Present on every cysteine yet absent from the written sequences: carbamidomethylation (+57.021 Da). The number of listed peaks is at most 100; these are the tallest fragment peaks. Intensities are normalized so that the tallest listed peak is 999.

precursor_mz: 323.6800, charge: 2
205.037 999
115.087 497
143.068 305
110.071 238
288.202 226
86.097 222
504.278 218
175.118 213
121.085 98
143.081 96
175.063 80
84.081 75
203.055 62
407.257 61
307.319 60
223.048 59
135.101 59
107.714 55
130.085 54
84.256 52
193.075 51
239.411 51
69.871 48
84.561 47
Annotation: imm. K-17 = 84.081; a(2) = 115.087; y(1)-17 = 130.085; b(2) = 143.081; y(5) = 504.278
Likeliest peptide: AANSVGK
Conf.: tentative, 60%
Observed mass: 645.345 Da

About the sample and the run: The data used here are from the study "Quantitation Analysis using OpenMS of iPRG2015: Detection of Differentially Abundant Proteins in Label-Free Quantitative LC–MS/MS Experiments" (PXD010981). Species sampled: Saccharomyces cerevisiae. Experimental condition: strain: S288c (ATCC 204508); material: tryptic digest of whole cells with spiked-in protein digests; spike-in mixture: sample 1. The peptides result from digestion with trypsin. Instrument: Q Exactive; fragmentation: HCD.